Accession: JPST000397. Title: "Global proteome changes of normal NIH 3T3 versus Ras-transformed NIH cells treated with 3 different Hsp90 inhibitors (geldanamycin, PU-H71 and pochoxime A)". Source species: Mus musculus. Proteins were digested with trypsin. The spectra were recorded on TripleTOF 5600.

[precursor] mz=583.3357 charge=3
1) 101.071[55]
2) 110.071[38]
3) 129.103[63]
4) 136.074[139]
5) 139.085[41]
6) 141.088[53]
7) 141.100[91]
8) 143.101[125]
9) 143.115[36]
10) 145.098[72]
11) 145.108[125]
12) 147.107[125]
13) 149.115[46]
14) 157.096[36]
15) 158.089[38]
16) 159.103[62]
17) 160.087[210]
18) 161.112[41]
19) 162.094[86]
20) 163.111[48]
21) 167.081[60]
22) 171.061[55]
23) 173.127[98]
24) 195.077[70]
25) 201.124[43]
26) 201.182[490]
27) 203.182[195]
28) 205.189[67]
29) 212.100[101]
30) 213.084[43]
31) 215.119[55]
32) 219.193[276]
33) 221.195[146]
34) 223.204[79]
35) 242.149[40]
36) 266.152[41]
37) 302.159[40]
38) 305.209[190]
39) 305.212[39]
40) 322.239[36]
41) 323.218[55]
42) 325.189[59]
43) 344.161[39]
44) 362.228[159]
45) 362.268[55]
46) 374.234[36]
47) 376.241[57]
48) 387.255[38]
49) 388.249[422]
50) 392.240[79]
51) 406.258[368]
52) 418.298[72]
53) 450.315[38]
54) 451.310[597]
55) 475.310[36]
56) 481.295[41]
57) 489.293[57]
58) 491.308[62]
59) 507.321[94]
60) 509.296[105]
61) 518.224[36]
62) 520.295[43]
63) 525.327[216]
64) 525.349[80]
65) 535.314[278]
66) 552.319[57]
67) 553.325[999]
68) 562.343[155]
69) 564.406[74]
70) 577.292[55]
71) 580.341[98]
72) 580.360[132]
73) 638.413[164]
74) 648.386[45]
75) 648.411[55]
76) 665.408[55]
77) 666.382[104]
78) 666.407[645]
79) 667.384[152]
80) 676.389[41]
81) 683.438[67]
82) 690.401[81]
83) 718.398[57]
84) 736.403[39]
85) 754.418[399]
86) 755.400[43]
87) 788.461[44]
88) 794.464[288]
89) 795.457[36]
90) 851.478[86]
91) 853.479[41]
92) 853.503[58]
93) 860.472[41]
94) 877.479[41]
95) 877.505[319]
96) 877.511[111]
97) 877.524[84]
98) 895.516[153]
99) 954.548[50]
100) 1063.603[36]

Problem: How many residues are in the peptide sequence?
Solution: 10 residues long.

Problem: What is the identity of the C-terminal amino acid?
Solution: K = lysine.

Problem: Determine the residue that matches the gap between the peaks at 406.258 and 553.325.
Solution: With a residue mass of 147.068, phenylalanine (F) matches the gap of 147.067.

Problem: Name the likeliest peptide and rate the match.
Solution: [+304.2054]-TFLQTVSSEK[+304.2054] [99%]

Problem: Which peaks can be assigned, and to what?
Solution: 101.071 = immonium Q, 242.149 = internal-LQ, 305.212 = whole tag, 325.189 = y3-H2O++, 406.258 = b1+, 451.310 = y1+, 525.327 = a2+, 535.314 = b2-H2O+, 553.325 = b2+, 562.343 = y2-H2O+, 580.360 = y2+, 638.413 = a3+, 648.411 = b3-H2O+, 666.407 = b3+, 667.384 = y3+, 736.403 = y4-H2O+, 754.418 = y4+, 794.464 = b4+, 853.503 = y5+, 877.511 = b5-H2O+, 895.516 = b5+, 954.548 = y6+, 1063.603 = b7-H2O+

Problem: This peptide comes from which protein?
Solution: Large ribosomal subunit protein mL53 (Mrpl53, Q9D1H8), residues 32 to 41.

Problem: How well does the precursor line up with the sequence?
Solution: The m/z calculates to 583.3399, so the error is -7.1 ppm.

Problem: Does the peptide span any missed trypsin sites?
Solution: No missed sites.

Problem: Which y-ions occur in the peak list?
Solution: y1, y2, y3, y4, y5 and y6.